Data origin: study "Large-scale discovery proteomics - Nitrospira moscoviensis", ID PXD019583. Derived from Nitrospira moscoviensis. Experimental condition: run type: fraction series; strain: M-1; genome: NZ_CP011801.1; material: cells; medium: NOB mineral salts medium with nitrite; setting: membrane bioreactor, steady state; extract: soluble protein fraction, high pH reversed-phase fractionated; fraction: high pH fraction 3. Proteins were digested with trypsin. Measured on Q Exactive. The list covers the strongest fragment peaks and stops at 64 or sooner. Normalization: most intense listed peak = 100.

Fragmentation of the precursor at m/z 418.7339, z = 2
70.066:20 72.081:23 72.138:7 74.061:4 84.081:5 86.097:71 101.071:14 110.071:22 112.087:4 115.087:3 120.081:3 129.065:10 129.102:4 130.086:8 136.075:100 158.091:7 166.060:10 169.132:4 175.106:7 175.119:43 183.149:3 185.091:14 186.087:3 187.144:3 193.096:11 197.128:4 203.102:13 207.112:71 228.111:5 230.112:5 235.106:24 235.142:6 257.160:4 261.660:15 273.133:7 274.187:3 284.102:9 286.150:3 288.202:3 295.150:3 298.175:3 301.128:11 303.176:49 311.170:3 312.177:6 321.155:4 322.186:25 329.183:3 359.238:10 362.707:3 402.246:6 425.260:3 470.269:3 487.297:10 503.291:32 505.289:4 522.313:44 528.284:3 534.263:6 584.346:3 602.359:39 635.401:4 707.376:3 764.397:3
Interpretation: AYVTQVR
Estimated probability: 99%
Monoisotopic mass: 835.4552 Da
Error: -2.3 ppm
Explained intensity: 45%
Cleavages seen: 5 of 6
Protein: Glutamyl-tRNA(Gln) amidotransferase subunit A (gatA, A0A0K2GG32)
Organism: Nitrospira moscoviensis
Measured neutral mass: 835.453 Da
Peaks accounted for: 175.119 -> y1 | 274.187 -> y2 | 402.246 -> y3 | 503.291 -> y4 | 602.359 -> y5 | 235.106 -> b2 | 158.091 -> y1-NH3 | 257.160 -> y2-NH3 | 584.346 -> y5-H2O | 207.112 -> a2 | 230.112 -> int TQ | 311.170 -> int VTQ-H2O | 329.183 -> int VTQ | 72.081 -> imm(V) | 74.061 -> imm(T) | 101.071 -> imm(Q) | 112.087 -> imm(R-NH3) | 136.075 -> imm(Y)